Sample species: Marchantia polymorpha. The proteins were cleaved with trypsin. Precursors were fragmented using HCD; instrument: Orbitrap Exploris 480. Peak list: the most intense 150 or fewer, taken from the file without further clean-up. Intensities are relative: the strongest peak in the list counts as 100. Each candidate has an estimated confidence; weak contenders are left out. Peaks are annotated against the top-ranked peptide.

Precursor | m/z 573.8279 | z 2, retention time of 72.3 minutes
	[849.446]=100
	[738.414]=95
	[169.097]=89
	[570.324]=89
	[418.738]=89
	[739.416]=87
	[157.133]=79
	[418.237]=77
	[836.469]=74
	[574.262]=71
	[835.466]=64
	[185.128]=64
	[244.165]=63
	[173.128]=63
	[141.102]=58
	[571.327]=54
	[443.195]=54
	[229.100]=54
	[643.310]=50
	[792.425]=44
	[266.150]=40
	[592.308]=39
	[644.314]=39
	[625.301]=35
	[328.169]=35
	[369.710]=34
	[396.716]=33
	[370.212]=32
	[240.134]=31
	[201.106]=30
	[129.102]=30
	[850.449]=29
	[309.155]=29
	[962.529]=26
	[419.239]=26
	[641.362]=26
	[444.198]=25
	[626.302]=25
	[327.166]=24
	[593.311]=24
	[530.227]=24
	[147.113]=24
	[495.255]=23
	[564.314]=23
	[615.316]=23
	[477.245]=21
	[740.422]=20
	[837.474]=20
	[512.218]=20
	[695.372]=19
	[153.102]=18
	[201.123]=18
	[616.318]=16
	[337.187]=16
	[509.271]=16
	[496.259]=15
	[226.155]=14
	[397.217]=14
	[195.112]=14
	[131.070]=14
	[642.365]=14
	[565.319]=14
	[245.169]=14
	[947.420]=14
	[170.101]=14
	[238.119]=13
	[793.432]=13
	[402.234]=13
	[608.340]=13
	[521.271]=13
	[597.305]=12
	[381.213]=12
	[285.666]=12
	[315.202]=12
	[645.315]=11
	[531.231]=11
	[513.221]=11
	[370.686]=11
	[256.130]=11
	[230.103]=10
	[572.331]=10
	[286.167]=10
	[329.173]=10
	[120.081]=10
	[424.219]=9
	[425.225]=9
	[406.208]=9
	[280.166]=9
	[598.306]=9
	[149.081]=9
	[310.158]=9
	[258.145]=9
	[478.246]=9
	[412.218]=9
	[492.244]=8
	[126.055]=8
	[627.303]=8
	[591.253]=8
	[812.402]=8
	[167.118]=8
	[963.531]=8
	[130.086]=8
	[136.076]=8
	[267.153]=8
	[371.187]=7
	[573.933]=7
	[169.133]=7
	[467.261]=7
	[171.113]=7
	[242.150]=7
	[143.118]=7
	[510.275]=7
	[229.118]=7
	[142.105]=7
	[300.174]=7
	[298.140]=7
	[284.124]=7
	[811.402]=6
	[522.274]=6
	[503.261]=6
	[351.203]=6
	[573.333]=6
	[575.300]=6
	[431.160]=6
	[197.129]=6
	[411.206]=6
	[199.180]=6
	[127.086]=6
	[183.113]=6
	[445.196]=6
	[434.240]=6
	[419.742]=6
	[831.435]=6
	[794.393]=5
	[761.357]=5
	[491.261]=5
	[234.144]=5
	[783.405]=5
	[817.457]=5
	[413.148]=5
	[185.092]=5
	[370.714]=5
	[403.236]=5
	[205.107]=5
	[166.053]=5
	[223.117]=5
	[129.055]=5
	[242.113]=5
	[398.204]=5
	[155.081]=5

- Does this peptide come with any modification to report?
  Nope.

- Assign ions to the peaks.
  y1 147.113
y2 234.144
y3 381.213
y4 509.271
y5 608.340
y6 695.372
y7 792.425
y7(2+) 396.716
y8 849.446
y9 962.529
b2 185.128
y1-H2O 129.102
y1-NH3 130.086
y4-H2O 491.261
y4-NH3 492.244
y8-H2O 831.435
b2-H2O 167.118
a2 157.133
int. GPS 242.113
int. PSVQ 412.218
imm F 120.081
y7(2+) isotope 397.217
y4 isotope 510.275
y7 isotope 793.432
y8 isotope 850.449
y9 isotope 963.531

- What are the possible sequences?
  ALIGPSVQFSK
Chance of being right: 0.99
Other contenders: none found

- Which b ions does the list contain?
  b2.

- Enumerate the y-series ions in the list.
  y1, y2, y3, y4, y5, y6, y7, y8 and y9.

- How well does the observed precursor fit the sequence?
  Using the theoretical m/z of 573.8295, one obtains an error of -2.8 ppm.

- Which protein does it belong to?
  Major facilitator superfamily (MFS) profile domain-containing protein (AXG93_4542s1250, A0A176W0K9), residues 457 to 467.